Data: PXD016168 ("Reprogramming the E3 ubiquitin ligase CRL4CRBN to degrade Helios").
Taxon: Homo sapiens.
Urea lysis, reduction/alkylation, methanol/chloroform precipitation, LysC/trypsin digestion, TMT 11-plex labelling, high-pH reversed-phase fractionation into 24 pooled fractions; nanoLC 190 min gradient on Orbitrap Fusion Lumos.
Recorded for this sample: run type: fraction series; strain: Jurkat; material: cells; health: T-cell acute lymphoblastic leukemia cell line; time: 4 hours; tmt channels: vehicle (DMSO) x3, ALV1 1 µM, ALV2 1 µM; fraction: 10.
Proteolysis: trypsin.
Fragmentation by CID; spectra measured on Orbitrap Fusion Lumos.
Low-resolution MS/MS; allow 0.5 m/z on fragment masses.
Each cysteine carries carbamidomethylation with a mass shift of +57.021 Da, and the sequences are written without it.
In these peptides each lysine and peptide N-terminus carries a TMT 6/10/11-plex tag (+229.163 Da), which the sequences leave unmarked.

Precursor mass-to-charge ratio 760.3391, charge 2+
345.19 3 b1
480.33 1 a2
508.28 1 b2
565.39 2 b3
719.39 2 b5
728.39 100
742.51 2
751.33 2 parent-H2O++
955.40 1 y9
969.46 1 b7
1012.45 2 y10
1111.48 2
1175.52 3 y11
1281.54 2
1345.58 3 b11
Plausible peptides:
- DYGPGSYGGM[Oxidation]DR, 0.90
Modifications: oxidation on M10; Bond coverage: 6 of 11; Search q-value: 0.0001; Protein match: DBIRD complex subunit ZNF326 (ZNF326, Q5BKZ1); Residues: 25-36; Protein's organism: Homo sapiens; Stretches of unproven order: P4-G5, S6-Y7, G8-D11